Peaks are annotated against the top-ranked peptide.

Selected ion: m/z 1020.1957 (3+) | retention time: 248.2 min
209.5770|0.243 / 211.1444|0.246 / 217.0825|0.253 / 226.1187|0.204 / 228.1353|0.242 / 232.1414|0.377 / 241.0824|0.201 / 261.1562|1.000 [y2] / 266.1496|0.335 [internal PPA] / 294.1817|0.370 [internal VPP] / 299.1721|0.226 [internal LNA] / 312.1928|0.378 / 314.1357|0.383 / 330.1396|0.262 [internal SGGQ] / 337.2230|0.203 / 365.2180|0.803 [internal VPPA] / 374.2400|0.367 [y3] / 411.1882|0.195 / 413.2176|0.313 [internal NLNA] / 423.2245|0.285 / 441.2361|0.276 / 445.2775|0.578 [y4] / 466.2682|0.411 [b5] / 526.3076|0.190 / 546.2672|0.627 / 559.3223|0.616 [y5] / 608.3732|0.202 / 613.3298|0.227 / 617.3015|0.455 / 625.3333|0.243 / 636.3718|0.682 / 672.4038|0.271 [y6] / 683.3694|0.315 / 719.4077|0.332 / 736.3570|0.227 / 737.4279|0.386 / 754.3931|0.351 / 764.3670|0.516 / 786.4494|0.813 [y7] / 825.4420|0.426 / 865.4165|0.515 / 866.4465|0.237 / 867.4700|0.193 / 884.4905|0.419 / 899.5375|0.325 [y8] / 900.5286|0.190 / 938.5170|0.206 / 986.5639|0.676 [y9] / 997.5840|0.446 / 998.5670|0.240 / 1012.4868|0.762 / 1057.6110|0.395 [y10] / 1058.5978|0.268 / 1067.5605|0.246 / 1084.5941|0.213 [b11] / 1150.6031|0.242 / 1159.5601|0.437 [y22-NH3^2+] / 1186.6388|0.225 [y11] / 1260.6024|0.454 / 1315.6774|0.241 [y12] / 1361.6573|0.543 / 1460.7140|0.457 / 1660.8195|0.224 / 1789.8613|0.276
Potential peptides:
1) TVPPAVTGITFLSGGQSEEEASINLNAINK selected as M+1 (prob. 70%)
2) TVPPAVTGITFLSGGQ[+0.9840]SEEEASINLNAINK (prob. 15%)
The 1 Da shift has two readings: isotope or deamidation.
Protein match: Fructose-bisphosphate aldolase (ALDOA, A0ABI7ZTN8)
Protein's organism: Felis catus

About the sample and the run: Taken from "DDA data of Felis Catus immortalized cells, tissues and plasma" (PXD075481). Organism of origin: Felis catus. The sample: material: brain tissue; health: healthy. The peptides result from digestion with trypsin. Run on Q Exactive HF, fragmented with HCD.